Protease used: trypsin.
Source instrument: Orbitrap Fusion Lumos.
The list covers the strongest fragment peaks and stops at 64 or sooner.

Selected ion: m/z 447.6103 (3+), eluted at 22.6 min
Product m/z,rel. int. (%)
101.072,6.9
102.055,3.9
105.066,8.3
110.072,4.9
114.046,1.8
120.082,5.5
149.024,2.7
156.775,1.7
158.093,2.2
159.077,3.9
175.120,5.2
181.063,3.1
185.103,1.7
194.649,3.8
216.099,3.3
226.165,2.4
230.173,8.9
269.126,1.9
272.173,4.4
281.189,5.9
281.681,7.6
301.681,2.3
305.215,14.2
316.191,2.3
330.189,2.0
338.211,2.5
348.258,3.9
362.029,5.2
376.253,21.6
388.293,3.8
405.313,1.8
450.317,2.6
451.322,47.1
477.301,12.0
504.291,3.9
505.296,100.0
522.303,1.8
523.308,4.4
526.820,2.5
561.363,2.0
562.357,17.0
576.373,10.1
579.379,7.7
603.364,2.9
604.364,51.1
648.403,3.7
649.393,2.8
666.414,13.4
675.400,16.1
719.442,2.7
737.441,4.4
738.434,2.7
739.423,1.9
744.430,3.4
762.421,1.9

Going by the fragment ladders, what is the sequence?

The precursor's neutral mass is 1339.809 Da, given m/z 447.6103 and charge 3+.

y series, read from the C-terminus, beginning at water plus a proton (19.018):
y1 451.322: +432.304 = K(+304.21)
y2 579.379: +128.057 = Q
y3 666.414: +87.035 = S
Intact peptide (MH+) less the final y ion: 674.40 = an unread stretch

Stepping through the b ions from the N-terminus, beginning from a proton (1.007):
b1 376.253: +375.246 = A with the terminal +304.21
b2 505.296: +129.043 = E
b3 604.364: +99.068 = V
b4 675.400: +71.036 = A
MH+ less water exceeds the last b ion by 647.41, corresponding to an unread stretch

This spectrum was matched to [+304.2071]-AEVASQK[+304.2071], which has a computed mass of 1339.796 Da.

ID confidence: very likely, 90%
Labelled peaks: Imm-Q at 101.072 | Imm-E at 102.055 | int. AS at 159.077 | int. SQ at 216.099 | y1++ at 226.165 | y2-NH3++ at 281.681 | tag ion at 305.215 | a1 at 348.258 | b1 at 376.253 | y1 at 451.322 | a2 at 477.301 | b2 at 505.296 | y2-NH3 at 562.357 | a3 at 576.373 | y2 at 579.379 | b3 at 604.364 | y3-H2O at 648.403 | y3-NH3 at 649.393 | y3 at 666.414 | b4 at 675.400 | y4-H2O at 719.442 | b5-H2O at 744.430